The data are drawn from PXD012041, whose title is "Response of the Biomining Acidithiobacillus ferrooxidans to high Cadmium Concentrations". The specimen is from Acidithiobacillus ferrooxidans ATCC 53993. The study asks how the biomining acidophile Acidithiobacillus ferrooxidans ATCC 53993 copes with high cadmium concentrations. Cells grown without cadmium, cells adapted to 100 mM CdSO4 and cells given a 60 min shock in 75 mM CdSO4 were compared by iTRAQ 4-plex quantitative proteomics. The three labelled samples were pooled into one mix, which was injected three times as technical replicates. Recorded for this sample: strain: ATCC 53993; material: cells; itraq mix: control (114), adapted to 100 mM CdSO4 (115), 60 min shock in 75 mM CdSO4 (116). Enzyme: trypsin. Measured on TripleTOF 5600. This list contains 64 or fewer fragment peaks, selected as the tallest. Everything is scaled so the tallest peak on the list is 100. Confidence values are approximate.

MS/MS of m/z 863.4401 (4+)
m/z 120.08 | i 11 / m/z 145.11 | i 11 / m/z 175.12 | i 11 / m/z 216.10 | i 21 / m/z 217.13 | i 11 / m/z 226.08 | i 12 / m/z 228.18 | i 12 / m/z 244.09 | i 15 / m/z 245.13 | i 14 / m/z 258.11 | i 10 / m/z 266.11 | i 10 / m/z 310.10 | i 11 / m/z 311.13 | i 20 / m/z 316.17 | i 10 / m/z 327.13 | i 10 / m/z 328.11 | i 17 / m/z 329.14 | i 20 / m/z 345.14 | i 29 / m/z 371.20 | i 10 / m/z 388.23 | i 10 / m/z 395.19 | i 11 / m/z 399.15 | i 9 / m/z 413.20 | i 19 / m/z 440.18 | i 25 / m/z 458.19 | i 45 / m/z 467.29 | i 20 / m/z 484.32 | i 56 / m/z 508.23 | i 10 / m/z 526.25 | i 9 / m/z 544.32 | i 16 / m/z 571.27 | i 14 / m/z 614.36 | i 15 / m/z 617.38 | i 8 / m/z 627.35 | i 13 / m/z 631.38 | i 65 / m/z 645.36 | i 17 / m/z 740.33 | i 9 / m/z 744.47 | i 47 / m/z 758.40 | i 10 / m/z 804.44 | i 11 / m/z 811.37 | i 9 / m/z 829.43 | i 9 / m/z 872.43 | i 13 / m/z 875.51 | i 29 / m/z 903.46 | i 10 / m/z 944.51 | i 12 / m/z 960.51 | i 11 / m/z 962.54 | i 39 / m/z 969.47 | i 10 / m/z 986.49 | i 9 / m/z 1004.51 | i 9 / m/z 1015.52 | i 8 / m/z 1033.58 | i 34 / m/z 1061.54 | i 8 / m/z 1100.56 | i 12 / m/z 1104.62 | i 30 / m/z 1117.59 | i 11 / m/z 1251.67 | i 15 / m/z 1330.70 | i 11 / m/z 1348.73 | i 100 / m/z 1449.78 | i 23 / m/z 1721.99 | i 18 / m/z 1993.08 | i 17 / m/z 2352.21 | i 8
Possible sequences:
  (ac)-ATNEIQESALNNMGVDK(itraq4)TPFAASMLFPLVR, 0.99
Modified residues: acetylation on the N-terminus and an iTRAQ 4-plex tag on K17
Elemental formula: C149[13C]3H244N39[15N]O47S2
Matched intensity: 70%
Bonds covered: 17 of 29
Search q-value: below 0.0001
Peak identities:
* 120.08 = imm F
* 145.11 = intact tag
* 175.12 = y1
* 216.10 = TN internal
* 217.13 = PF-CO internal
* 226.08 = NE-H2O internal
* 244.09 = NE internal
* 245.13 = PF internal
* 258.11 = QE internal
* 311.13 = b3-H2O
* 329.14 = b3
* 345.14 = TNE internal
* 440.18 = b4-H2O
* 458.19 = b4
* 467.29 = y4-NH3
* 484.32 = y4
* 544.32 = GVDK(itraq4) internal
* 571.27 = b5
* 614.36 = y5-NH3
* 631.38 = y5
* 744.47 = y6
* 875.51 = y7
* 962.54 = y8
* 1033.58 = y9
* 1104.62 = y10
* 1251.67 = y11
* 1330.70 = y12-H2O
* 1348.73 = y12
* 1449.78 = y13
* 1721.99 = y14
* 1993.08 = y17
* 2352.21 = y20